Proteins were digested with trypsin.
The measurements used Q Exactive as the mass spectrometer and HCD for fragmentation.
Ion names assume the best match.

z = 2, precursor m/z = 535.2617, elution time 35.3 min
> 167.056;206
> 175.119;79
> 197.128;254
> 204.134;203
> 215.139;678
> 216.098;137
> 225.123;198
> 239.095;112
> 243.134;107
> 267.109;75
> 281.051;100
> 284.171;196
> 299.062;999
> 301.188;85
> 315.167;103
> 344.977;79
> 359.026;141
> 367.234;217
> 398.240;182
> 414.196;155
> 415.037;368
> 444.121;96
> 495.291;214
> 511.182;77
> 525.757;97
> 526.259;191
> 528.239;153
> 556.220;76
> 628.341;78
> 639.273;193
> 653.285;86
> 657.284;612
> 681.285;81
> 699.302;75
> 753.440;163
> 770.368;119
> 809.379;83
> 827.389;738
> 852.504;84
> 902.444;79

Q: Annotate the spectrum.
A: 284.171 -> y2 | 528.239 -> y4 | 657.284 -> y5 | 770.368 -> y6 | 827.389 -> y7 | 414.196 -> y7++ | 243.134 -> b2 | 639.273 -> y5-H2O | 809.379 -> y7-H2O | 225.123 -> b2-H2O | 215.139 -> a2 | 526.259 -> precursor-H2O++ | 267.109 -> int EH

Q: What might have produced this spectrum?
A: {"ELGIEDEHK": "99%"}

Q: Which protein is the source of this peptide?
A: DUF2267 domain-containing protein (aq_888, O67038), residues 24 to 32.

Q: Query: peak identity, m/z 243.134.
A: At m/z 243.134 the ion is b2, which denotes the first 2 residues (EL), charge 1+.